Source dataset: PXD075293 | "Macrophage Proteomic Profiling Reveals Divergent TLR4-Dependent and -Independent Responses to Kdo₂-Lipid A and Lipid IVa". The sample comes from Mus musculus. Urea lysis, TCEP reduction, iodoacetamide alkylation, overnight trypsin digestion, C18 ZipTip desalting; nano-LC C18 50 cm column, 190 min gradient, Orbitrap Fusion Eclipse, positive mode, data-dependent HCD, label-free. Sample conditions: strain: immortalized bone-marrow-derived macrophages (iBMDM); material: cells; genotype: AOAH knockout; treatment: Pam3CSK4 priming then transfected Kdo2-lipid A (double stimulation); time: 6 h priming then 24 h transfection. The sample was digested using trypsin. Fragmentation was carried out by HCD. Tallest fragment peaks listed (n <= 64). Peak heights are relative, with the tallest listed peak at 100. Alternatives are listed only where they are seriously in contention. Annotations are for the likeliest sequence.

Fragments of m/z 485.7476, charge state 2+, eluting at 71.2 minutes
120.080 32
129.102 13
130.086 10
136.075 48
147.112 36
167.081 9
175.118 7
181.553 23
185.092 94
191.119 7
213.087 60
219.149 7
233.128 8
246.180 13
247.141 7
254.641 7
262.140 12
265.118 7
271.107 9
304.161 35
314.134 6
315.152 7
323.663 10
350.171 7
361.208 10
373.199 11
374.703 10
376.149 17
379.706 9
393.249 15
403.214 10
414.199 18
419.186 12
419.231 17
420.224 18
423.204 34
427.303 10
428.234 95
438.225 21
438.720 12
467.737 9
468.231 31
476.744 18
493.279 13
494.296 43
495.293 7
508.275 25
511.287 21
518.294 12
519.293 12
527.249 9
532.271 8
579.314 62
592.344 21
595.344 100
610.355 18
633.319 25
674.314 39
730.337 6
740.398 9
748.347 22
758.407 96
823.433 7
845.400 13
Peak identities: 147.112 [y1 +K]; 246.180 [y2 +V]; 393.249 [y3 +F]; 494.296 [y4 +T]; 595.344 [y5 +T]; 758.407 [y6 +Y]; 379.706 [y6²⁺]; 428.234 [y7²⁺ +P]; 213.087 [b2 +DP]; 376.149 [b3 +Y]; 129.102 [y1-H2O]; 130.086 [y1-NH3]; 740.398 [y6-H2O]; 419.231 [y7-H2O²⁺]; 185.092 [a2]; 476.744 [parent-H2O²⁺]; 219.149 [internal-FV-CO]; 247.141 [internal-FV]; 265.118 [internal-YT]; 350.171 [internal-TTF]; 120.080 [imm F]; 136.075 [imm Y]
Top hit: DPYTTFVK
Match confidence: very strong, 99%
Mods: none
Precursor mass error: -0.1 ppm
Cleavages seen: 7 of 7
Protein: Cofilin-1 (Cfl1, P18760)
Protein positions: 66-73
Specificity: one end was not made by the enzyme
Order not shown by the fragments: none